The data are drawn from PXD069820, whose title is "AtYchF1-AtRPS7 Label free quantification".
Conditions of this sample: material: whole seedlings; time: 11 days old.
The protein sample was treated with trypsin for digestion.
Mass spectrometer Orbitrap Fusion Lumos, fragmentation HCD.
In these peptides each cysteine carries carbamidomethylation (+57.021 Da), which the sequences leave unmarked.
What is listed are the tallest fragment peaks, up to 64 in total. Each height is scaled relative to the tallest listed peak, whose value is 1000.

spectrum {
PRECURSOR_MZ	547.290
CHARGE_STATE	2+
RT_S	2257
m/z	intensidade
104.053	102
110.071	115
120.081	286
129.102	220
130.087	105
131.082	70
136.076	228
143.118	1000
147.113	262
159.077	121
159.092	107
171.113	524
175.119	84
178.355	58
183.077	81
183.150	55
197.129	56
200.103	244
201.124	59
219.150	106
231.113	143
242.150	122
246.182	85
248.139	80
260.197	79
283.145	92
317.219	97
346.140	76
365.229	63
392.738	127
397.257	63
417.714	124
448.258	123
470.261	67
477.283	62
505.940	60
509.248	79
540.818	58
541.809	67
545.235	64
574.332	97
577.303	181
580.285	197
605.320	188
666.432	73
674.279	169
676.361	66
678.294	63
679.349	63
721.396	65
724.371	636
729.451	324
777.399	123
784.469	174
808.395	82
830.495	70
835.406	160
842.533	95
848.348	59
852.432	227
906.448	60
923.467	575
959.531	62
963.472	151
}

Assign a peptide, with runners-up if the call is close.
1. GIAQFEMAVK: 99%

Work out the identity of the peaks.
147.11: y1+; 246.18: y2+; 317.22: y3+; 448.26: y4+; 577.30: y5+; 724.37: y6+; 852.43: y7+; 923.47: y8+; 171.11: b2+; 242.15: b3+; 129.10: y1-H2O+; 130.09: y1-NH3+; 835.41: y7-NH3+; 417.71: y7-H2O++; 906.45: y8-NH3+; 143.12: a2+; 200.10: internal AQ; 104.05: M immonium; 120.08: F immonium
Likely also present: HSGVGAAVEYAVVHLK/3 at m/z 546.30, with 260.20: y2+; 397.26: y3+; 509.25: b6+; 580.29: b7+; 666.43: y6+; 679.35: b8+; 808.40: b9+